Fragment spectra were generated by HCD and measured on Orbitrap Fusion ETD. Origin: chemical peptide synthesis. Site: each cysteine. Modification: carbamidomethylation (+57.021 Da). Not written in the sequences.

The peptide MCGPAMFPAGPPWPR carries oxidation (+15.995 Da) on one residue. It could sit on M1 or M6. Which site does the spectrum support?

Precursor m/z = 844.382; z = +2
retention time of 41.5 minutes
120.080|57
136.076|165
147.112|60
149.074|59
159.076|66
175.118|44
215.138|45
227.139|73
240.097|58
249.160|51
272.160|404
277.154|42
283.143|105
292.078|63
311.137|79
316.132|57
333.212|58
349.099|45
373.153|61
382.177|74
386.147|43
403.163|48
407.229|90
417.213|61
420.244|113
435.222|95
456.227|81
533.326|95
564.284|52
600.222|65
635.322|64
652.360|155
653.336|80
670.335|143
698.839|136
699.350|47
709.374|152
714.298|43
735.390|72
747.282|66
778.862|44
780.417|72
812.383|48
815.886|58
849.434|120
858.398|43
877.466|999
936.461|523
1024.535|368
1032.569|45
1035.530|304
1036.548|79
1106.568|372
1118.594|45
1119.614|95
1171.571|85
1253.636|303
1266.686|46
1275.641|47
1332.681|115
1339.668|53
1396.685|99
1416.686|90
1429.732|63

Agreement with y12++ at 670.335, y13++ at 698.839 and y13 at 1396.685 is found for M6 but not for M1. The site is M6, and the peptide is written MCGPAM[Oxidation]FPAGPPWPR.

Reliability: 0.99
Annotated peaks: 175.118 (y1); 652.360 (y5); 709.374 (y6); 780.417 (y7); 877.466 (y8); 1024.535 (y9); 1171.571 (y10); 1339.668 (y12); 670.335 (y12++); 1396.685 (y13); 698.839 (y13++); 778.862 (y14++); 292.078 (b2); 349.099 (b3); 635.322 (y5-NH3); 1332.681 (y13-CH4SO); 600.222 (b6-CH4SO); 812.383 (p-CH4SO++); 316.132 (internal PAM[Oxidation]); 373.153 (internal GPAM[Oxidation]); 386.147 (internal CGPA); 120.080 (immonium F); 699.350 (y13++ M+1)
Likely co-fragmented peptide: SALYFAVSNSDLSSVK, charge 2, m/z 844.43; its peaks: 147.112 (y1); 159.076 (b2); 272.160 (b3); 333.212 (y3); 420.244 (y4); 435.222 (b4); 533.326 (y5); 653.336 (b6); 735.390 (y7); 849.434 (y8); 936.461 (y9); 1035.530 (y10); 1106.568 (y11); 1253.636 (y12); 1416.686 (y13)